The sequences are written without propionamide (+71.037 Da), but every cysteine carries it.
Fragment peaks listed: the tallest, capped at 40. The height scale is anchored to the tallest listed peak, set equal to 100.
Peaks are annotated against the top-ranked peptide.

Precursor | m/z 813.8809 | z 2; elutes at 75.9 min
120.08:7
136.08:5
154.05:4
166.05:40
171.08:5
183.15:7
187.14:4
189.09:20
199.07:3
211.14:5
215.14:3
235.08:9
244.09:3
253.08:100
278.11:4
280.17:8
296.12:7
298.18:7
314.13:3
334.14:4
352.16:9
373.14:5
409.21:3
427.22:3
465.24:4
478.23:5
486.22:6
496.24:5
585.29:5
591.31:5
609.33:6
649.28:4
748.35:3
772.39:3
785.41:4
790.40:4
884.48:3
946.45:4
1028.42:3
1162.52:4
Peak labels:
166.05 → y1
253.08 → y2
352.16 → y3
465.24 → y4
314.13 → b3
427.22 → b4
790.40 → b7
1162.52 → b10
235.08 → y2-H2O
334.14 → y3-H2O
199.07 → b2-H2O
296.12 → b3-H2O
409.21 → b4-H2O
496.24 → b5-H2O
609.33 → b6-H2O
772.39 → b7-H2O
189.09 → a2
183.15 → int(PL-CO)
211.14 → int(PL)
244.09 → int(NE)
278.11 → int(YN)
280.17 → int(SPL-H2O)
298.18 → int(SPL)
373.14 → int(NEE)
478.23 → int(SLYN)
486.22 → int(NEEL)
136.08 → Y immonium
Call: ESPLSLYNEELVSM[Oxidation], firm
Calculated mass: 1625.7495 Da
Precursor mass error: -1.4 ppm
Share of listed intensity explained: 84%
Protein: Argininosuccinate synthase (ASS1, P14568)
Specificity: one end was not made by the enzyme
Residues the ladder does not order: E1-P3, S5-Y7, N8-E10

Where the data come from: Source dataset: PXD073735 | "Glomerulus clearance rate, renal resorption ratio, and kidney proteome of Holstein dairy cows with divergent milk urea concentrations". Source species: Bos taurus. The sample: strain: German Holstein; material: kidney cortex and medulla; medium: total mixed ration, 15% crude protein. Digested with trypsin. The instrument was Q Exactive HF.